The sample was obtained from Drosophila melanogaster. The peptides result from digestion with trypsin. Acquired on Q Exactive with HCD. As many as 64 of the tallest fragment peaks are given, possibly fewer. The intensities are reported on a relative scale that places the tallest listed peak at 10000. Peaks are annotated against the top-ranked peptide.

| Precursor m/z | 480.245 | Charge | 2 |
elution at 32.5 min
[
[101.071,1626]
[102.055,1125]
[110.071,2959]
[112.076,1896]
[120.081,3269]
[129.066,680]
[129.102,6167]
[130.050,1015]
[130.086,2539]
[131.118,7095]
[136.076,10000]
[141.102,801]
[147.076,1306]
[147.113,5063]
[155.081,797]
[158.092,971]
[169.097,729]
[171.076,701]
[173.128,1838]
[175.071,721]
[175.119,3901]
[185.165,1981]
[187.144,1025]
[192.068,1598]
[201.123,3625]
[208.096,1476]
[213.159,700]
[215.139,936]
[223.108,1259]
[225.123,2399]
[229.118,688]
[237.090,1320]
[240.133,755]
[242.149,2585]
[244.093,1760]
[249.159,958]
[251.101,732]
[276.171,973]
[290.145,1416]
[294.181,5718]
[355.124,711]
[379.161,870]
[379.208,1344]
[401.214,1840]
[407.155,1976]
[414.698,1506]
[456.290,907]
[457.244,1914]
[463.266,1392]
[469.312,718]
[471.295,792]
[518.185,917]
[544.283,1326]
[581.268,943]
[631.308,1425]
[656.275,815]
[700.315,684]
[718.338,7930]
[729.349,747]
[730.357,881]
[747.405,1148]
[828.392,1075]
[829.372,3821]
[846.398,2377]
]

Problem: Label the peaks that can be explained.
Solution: {"147.113": "y1 +K", "294.181": "y2 +F", "457.244": "y3 +Y", "631.308": "y5 +SS", "718.338": "y6 +S", "846.398": "y7 +Q", "242.149": "b2 +IQ", "129.102": "y1-H2O", "130.086": "y1-NH3", "276.171": "y2-H2O", "828.392": "y7-H2O", "829.372": "y7-NH3", "414.698": "y7-H2O++", "225.123": "b2-NH3", "147.076": "internal-SS-CO", "175.071": "internal-SS", "223.108": "internal-SY-CO", "251.101": "internal-SY", "101.071": "Imm-Q", "120.081": "Imm-F", "136.076": "Imm-Y"}

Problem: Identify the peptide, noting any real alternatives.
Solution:
1. IQSSSYFK | secure